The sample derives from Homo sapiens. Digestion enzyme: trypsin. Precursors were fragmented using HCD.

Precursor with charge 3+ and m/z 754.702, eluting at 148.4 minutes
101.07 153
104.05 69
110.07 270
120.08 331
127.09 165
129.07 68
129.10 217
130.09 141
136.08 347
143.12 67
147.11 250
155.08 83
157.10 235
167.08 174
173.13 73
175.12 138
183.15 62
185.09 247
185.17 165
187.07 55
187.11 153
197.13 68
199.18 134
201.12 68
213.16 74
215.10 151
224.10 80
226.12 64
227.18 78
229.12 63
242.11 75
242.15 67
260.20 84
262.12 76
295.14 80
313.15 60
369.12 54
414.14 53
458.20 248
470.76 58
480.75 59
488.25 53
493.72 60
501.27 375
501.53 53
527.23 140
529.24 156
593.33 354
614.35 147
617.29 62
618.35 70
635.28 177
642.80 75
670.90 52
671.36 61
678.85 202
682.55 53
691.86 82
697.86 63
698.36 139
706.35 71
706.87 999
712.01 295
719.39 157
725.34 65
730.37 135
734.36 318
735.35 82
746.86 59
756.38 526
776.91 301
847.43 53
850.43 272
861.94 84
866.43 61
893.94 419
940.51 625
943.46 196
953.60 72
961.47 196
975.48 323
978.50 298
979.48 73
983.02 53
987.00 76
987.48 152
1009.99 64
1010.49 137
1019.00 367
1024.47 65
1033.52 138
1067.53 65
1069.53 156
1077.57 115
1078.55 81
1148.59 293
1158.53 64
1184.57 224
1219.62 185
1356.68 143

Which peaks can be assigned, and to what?
101.07 a2
104.05 imm(M)
110.07 imm(H)
129.07 b2
129.10 y1-H2O
130.09 y1-NH3
136.08 imm(Y)
147.11 y1
224.10 int. GPS-H2O
226.12 b3
242.11 int. GPS
242.15 int. AAV
260.20 y2
295.14 b4-H2O
313.15 b4
458.20 b5-H2O
480.75 y8-H2O 2+
618.35 y5
642.80 b13 2+
678.85 y12 2+
712.01 y19 3+
719.39 y6
776.91 y14 2+
850.43 y7
893.94 y16 2+
961.47 y8-NH3
975.48 y17 2+
978.50 y8
987.00 y18-CH4SO 2+
1009.99 y18-H2O 2+
1010.49 y18-NH3 2+
1019.00 y18 2+
1067.53 y19 2+
1077.57 y9
1148.59 y10
1219.62 y11
1356.68 y12

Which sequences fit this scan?
AGPSYSM[+15.9949]PVHAAVQMTTEQLK
Match confidence: secure